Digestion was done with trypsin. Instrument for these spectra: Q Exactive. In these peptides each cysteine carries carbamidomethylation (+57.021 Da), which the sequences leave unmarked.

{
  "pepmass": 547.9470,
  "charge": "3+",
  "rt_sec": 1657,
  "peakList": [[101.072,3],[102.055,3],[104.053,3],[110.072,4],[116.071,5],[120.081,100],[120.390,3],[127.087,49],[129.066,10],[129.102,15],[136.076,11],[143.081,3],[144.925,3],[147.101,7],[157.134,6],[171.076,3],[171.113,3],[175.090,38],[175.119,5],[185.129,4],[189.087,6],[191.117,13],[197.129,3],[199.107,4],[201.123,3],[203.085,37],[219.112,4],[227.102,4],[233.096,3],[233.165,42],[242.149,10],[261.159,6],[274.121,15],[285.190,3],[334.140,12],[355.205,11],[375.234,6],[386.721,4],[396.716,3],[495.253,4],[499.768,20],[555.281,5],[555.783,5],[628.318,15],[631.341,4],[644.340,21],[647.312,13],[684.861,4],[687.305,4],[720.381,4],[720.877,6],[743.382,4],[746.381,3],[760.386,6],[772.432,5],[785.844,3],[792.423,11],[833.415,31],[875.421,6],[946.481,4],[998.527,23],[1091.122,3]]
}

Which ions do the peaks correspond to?
175.119,y1
375.234,y3
644.340,y6
772.432,y7
386.721,y7 2+
998.527,y9
499.768,y9 2+
628.318,y12 2+
684.861,y13 2+
720.381,y14 2+
203.085,b2
274.121,b3
555.281,y10-H2O 2+
555.783,y10-NH3 2+
175.090,a2
242.149,ALG internal
102.055,immonium E
104.053,immonium M
720.877,y14 2+ 13C

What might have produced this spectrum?
AMALGAEPEKGPDVTR [high]

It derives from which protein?
Os10g0520600 protein (LOC_Os10g37630, Q9FWC4), residues 375 to 390; it is shared, with other genes numbering 2.

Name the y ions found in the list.
y1, y3, y6, y7, y9, y12, y13 and y14.

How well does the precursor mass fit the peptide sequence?
Error in ppm: 0.0 (calculated m/z 547.9470).